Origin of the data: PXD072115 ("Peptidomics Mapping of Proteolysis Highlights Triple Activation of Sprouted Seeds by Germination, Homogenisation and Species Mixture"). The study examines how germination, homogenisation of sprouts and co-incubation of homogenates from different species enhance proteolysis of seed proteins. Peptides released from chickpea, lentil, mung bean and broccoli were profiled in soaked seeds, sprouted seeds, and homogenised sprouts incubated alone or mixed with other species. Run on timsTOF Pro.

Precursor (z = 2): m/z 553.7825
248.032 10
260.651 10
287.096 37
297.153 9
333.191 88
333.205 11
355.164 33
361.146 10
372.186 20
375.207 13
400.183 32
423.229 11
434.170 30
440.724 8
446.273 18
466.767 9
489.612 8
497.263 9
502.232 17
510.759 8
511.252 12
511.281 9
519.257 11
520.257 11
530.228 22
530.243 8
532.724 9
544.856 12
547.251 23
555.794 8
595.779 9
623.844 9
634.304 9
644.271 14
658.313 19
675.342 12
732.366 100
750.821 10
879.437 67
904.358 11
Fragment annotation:
mz,ion
732.366,y6
333.191,y2
879.437,y7
287.096,int(GDN)
400.183,int(GDNI)
547.251,b6
658.313,y5-NH3
446.273,y3
644.271,b7-NH3
375.207,b4
675.342,y5
519.257,a6
Peptide: GGLFGDNIKW (confidence 0.99)
Modified residues: none | Theoretical neutral mass: 1105.5556 Da | Explained intensity: 56% | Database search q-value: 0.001 | Observed mass: 1105.550 Da | Cleavage: one end was not made by the enzyme | Residues whose order the peaks leave open: G1-L3, K9-W10